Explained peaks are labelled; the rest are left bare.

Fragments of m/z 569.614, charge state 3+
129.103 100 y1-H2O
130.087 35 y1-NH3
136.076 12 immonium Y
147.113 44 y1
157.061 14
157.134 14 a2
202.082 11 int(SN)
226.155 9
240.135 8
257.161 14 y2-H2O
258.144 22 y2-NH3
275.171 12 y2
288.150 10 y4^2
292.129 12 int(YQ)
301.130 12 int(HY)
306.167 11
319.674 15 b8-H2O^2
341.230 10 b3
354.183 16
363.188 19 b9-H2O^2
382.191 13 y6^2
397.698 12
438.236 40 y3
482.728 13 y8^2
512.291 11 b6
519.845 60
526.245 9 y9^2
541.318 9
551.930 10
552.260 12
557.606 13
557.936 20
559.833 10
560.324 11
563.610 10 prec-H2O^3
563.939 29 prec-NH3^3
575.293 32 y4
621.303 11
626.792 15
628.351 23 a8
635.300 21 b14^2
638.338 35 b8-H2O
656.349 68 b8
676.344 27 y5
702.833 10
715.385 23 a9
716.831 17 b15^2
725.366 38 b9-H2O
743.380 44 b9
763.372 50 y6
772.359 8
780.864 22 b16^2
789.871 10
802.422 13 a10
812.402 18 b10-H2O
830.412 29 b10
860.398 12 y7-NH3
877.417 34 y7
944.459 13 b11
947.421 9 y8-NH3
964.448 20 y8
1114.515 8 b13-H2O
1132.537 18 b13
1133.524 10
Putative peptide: AIRGGGGSSSNSTHYQK
Match confidence: firm
Modified residues: none
Calculated monoisotopic mass: 1705.8132 Da
Intensity explained: 79%
From protein: Kinesin heavy chain isoform 5C (KIF5C, O60282)
Observed mass: 1705.820 Da
Stretches of unproven order: A1-R3, G7-S8

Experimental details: Species sampled: Homo sapiens. Fragmentation technique: HCD.